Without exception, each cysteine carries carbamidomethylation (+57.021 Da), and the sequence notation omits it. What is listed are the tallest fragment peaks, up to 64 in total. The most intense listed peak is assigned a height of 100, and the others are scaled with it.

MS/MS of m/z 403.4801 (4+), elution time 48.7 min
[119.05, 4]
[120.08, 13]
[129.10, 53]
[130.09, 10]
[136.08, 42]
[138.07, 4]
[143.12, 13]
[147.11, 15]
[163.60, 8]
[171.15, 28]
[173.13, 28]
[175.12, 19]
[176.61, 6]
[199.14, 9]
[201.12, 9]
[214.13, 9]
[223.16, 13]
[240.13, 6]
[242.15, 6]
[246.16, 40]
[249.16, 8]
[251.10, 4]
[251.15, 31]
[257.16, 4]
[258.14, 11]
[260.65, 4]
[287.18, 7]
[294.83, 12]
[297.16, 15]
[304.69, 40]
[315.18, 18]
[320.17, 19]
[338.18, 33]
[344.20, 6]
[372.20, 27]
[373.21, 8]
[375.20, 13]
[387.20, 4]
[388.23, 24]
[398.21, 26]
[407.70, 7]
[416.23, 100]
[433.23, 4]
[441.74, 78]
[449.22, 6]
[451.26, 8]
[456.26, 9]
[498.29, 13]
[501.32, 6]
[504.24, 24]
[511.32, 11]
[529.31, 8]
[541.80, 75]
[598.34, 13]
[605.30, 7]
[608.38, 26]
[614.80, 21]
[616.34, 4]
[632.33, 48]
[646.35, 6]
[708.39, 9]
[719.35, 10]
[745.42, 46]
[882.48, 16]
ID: RGTTISLHLKEEAR 99%
Modified residues: none; Molecular formula: C68H119N23O22; Calculated mass: 1609.8900 Da; Error: +0.8 ppm; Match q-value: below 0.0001; Source protein: Histidine kinase/HSP90-like ATPase domain-containing protein (NEMVEDRAFT_v1g181671, A7RT97); Location: 245-258; Taxon: Nematostella vectensis
Peak assignments: 173.13 int IS-CO | 175.12 y1+ | 201.12 int IS | 214.13 b2+ | 223.16 int LH-CO | 240.13 int KE-H2O | 246.16 y2+ | 251.15 int LH | 258.14 int KE | 287.18 a3+ | 294.83 y7+++ | 297.16 b3-H2O+ | 315.18 b3+ | 320.17 int SLH-H2O | 338.18 int SLH | 373.21 y6++ | 375.20 y3+ | 398.21 b4-H2O+ | 416.23 b4+ | 433.23 y7-NH3++ | 441.74 y7++ | 451.26 int ISLH | 498.29 y8++ | 501.32 a5+ | 504.24 y4+ | 529.31 b5+ | 541.80 y9++ | 598.34 y10++ | 616.34 b6+ | 632.33 y5+ | 745.42 y6+ | 882.48 y7+

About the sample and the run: The sample comes from Nematostella vectensis. The proteins were cleaved with trypsin. Peptides were fragmented with HCD and the spectra were recorded on Q Exactive.